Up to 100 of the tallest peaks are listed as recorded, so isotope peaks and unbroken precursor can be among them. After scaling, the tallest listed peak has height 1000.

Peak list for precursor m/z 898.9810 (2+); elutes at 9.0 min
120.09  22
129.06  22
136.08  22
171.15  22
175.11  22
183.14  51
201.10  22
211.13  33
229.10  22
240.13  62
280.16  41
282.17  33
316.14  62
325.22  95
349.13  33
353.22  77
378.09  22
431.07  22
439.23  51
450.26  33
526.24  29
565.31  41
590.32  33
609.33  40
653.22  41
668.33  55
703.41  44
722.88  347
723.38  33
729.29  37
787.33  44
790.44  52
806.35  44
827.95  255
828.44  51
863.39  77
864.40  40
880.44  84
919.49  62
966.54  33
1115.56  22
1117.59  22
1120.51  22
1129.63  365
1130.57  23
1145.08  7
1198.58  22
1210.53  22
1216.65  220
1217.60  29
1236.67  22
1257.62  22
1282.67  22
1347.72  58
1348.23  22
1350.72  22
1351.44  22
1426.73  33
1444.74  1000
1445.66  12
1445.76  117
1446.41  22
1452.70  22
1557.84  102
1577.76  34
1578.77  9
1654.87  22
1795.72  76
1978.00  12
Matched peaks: y6 = 590.32, y7 = 703.41, y8 = 790.44, y9 = 919.49, y11 = 1129.63, y11^2 = 565.31, y12 = 1216.65, y14 = 1444.74, y14^2 = 722.88, y15 = 1557.84, y16 = 1654.87, y16^2 = 827.95, b3 = 240.13, b4 = 353.22, b7 = 668.33, y14-18 = 1426.73, b14-18 = 1347.72, internal PM = 229.10, y14^2+i = 723.38, y14+i = 1445.76
Candidate sequences: {"AAPLPMSPLESLASSAVR": 0.99}
Modifications: none; Monoisotopic mass: 1795.9502 Da; Precursor error: -1.5 ppm; Observed mass: 1795.947 Da; Order taken from the database: P5-M6, P8-L9, A13-R18

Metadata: Conditions of this sample: organism: Hordeum vulgare; strain: Golden Promise; material: embryo; extract: phosphopeptide enrichment (HAMMOC, titania). The protease here was trypsin. Which instrument? TripleTOF 5600.